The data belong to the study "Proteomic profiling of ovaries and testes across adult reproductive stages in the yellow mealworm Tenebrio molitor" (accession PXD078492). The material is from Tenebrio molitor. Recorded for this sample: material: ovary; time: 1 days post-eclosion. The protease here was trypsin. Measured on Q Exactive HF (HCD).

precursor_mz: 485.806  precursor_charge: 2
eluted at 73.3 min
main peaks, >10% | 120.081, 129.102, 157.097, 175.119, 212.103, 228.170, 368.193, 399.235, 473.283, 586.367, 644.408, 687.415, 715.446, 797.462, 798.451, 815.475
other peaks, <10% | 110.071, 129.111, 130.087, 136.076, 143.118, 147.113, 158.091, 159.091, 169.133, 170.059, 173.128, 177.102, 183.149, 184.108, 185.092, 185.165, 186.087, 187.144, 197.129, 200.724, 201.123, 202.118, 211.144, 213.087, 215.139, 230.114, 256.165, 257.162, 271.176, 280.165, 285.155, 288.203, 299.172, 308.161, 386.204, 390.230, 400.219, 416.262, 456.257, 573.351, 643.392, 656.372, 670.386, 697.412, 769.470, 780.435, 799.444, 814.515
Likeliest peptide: (cam)-VVAGLSLVR (85%)
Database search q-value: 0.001
Neutral mass: 969.597 Da
Residues the ladder does not order: G4-V8
Identified fragments: a1+ (129.102), y7+ (715.446), a2+ (228.170), y1+ (175.119), b1+ (157.097), y6+ (644.408), y8+ (814.515), b2+ (256.165), y1-NH3+ (158.091), y2-NH3+ (257.162)